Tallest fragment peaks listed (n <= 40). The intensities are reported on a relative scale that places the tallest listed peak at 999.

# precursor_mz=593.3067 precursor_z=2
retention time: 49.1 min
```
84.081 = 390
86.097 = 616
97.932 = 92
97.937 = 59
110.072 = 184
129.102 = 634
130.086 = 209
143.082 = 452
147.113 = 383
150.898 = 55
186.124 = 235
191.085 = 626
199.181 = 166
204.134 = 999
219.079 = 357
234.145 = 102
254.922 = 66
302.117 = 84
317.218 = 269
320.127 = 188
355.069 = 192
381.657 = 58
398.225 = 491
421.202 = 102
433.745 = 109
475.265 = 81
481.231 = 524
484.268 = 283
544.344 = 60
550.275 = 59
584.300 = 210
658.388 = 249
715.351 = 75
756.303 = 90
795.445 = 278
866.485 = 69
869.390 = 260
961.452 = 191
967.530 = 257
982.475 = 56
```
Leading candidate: SMTAHNNLLGK
Confidence in the match: secure, 99%
Chemical formula: C49H84N16O16S
Error: +1.4 ppm
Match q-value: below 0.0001
Protein match: Uncharacterized protein (NEMVEDRAFT_v1g189485, A7SG65)
Protein positions: 450-460
Species: Nematostella vectensis
Ion assignments:
```
84.081 = 390 <imm(K-NH3)>
86.097 = 616 <imm(L/I)>
97.932 = 92 <unknown>
97.937 = 59 <unknown>
110.072 = 184 <imm(H)>
129.102 = 634 <y1-H2O>
130.086 = 209 <y1-NH3>
143.082 = 452 <unknown>
147.113 = 383 <y1>
150.898 = 55 <unknown>
186.124 = 235 <y2-H2O>
191.085 = 626 <a2>
199.181 = 166 <unknown>
204.134 = 999 <y2>
219.079 = 357 <b2>
234.145 = 102 <unknown>
254.922 = 66 <unknown>
302.117 = 84 <b3-H2O>
317.218 = 269 <y3>
320.127 = 188 <b3>
355.069 = 192 <unknown>
381.657 = 58 <unknown>
398.225 = 491 <y7^2>
421.202 = 102 <unknown>
433.745 = 109 <y8^2>
475.265 = 81 <y9-H2O^2>
481.231 = 524 <unknown>
484.268 = 283 <y9^2>
544.344 = 60 <y5>
550.275 = 59 <unknown>
584.300 = 210 <prec-H2O^2>
658.388 = 249 <y6>
715.351 = 75 <unknown>
756.303 = 90 <b7>
795.445 = 278 <y7>
866.485 = 69 <y8>
869.390 = 260 <b8>
961.452 = 191 <unknown>
967.530 = 257 <y9>
982.475 = 56 <b9>
```

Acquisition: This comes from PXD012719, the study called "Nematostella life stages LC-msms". The material is from Nematostella vectensis. The protease here was trypsin. Spectra from Q Exactive, fragmentation method HCD.